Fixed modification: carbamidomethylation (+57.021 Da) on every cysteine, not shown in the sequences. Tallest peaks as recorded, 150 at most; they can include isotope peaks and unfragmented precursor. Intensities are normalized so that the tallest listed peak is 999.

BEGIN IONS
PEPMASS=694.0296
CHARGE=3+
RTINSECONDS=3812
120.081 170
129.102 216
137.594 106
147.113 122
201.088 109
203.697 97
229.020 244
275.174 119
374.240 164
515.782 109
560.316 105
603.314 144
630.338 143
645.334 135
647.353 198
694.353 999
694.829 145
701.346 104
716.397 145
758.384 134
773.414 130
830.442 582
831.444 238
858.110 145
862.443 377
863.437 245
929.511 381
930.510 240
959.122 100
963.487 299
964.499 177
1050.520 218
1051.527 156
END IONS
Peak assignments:
| m/z | ion |
|---|---|
| 147.113 | y1 |
| 275.174 | y2 |
| 374.240 | y3 |
| 560.316 | y4 |
| 647.353 | y5 |
| 862.443 | y7 |
| 963.487 | y8 |
| 1050.520 | y9 |
| 603.314 | b5 |
| 716.397 | b6 |
| 773.414 | b7 |
| 830.442 | b8 |
| 929.511 | b9 |
| 515.782 | b10++ |
| 129.102 | y1-H2O |
| 758.384 | y6-NH3 |
| 645.334 | y12-H2O++ |
| 120.081 | Imm-F |
| 831.444 | b8 isotope |
| 930.510 | b9 isotope |
| 1051.527 | y9 isotope |
Peptide call: KPTEFIGGVTSTSQSWVQK
Confidence: almost certain
Chemical formula: C93H146N24O30
Theoretical neutral mass: 2079.0637 Da
Precursor error: +1.6 ppm
Bonds covered: 13 of 18
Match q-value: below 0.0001
Source protein: Band 4.1-like protein 3 (EPB41L3, Q9Y2J2)
Residues: 807-825
Species: Homo sapiens
Stretches of unproven order: K1-F5, S13-Q14

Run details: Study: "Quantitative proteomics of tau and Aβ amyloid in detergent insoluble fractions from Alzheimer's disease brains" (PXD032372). The sample analysed here came from Homo sapiens. Experimental condition: material: frontal cortex; clinical group: Alzheimer's disease. Cleaved with trypsin. The fragmentation method was HCD, and the measurements were made on Orbitrap Eclipse.